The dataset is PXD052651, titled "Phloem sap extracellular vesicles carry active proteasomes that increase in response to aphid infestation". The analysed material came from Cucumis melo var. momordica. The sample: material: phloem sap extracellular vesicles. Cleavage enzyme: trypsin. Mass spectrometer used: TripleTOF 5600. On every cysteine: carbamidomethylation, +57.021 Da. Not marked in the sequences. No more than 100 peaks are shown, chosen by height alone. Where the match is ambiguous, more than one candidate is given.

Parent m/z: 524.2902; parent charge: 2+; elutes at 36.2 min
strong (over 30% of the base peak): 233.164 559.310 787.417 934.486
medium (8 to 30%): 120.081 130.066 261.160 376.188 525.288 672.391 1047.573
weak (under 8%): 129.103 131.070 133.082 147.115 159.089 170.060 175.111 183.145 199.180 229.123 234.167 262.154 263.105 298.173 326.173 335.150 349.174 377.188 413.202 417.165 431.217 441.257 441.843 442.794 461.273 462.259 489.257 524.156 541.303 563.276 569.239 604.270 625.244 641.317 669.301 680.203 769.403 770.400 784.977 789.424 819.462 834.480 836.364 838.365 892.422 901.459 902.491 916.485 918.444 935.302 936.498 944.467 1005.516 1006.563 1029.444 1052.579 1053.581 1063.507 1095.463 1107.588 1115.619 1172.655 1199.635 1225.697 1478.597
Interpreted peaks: 120.081 -> F immonium, 129.103 -> y1-H2O, 147.115 -> y1, 233.164 -> a2, 234.167 -> a2 M+1, 261.160 -> b2, 263.105 -> int(FD), 326.173 -> int(DLP), 349.174 -> y3, 376.188 -> b3, 377.188 -> b3 M+1, 413.202 -> int(PLSD), 462.259 -> y4, 541.303 -> y5-H2O, 559.310 -> y5, 672.391 -> y6, 769.403 -> y7-H2O, 770.400 -> y7-H2O M+1, 787.417 -> y7, 901.459 -> b8, 916.485 -> y8-H2O, 934.486 -> y8, 1047.573 -> parent
Leading candidate: LFDLPLSDK
Est. probability: 99%
Not ruled out: n/a
Theoretical neutral mass: 1046.5648 Da
Explained intensity: 83%
Backbone bonds with an ion: 7 of 8
Neutral mass: 1046.566 Da
Residues whose order the peaks leave open: S7-D8